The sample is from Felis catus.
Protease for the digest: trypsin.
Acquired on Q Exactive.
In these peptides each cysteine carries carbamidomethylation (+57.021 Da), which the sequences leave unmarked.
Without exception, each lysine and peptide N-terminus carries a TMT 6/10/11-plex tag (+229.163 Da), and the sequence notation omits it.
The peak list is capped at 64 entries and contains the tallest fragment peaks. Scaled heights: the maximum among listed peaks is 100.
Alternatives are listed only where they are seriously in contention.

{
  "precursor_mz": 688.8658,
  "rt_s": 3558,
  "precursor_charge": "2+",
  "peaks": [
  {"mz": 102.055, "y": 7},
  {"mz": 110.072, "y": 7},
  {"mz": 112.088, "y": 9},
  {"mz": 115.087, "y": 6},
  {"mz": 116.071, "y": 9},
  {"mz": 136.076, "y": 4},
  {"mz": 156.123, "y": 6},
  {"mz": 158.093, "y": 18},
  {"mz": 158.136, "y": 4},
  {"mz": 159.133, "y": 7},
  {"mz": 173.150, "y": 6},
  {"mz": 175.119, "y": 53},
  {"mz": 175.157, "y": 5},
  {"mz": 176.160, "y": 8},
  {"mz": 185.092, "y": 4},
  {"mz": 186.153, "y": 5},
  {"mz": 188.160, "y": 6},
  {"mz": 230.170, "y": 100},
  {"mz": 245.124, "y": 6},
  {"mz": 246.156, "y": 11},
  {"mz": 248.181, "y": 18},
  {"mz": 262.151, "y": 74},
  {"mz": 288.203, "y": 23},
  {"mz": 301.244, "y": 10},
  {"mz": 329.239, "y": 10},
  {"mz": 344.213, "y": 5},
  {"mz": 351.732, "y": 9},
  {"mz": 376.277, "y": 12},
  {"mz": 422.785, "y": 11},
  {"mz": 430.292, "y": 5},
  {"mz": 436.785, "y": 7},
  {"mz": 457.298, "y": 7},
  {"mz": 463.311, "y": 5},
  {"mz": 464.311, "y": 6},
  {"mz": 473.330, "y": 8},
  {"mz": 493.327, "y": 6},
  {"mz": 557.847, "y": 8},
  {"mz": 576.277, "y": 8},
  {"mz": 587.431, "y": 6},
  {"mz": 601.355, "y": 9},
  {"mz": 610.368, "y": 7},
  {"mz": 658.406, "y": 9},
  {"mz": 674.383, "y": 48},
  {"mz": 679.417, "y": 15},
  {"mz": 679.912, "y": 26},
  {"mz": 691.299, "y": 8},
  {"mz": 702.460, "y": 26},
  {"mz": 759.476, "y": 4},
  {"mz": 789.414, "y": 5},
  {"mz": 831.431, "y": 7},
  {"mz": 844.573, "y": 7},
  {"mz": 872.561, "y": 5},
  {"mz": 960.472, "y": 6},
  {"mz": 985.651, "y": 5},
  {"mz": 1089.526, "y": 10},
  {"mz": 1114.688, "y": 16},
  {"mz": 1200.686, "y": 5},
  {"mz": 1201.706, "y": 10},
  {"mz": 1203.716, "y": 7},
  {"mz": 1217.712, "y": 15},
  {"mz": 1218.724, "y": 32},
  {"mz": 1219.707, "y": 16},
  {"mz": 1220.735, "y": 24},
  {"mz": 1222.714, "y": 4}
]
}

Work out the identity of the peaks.
mz,ion
175.119,y1 +R
288.203,y2 +I
344.213,b1 +N
601.355,b4 +SGL
1089.526,b8
158.093,y1-NH3
102.055,immonium E
112.088,immonium R-NH3
230.170,intact tag

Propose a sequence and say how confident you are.
NSGLTEEEIR
Chance of being right: 0.99
Not ruled out: -

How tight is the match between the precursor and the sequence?
theoretical_mz=688.8646; error=+1.8 ppm.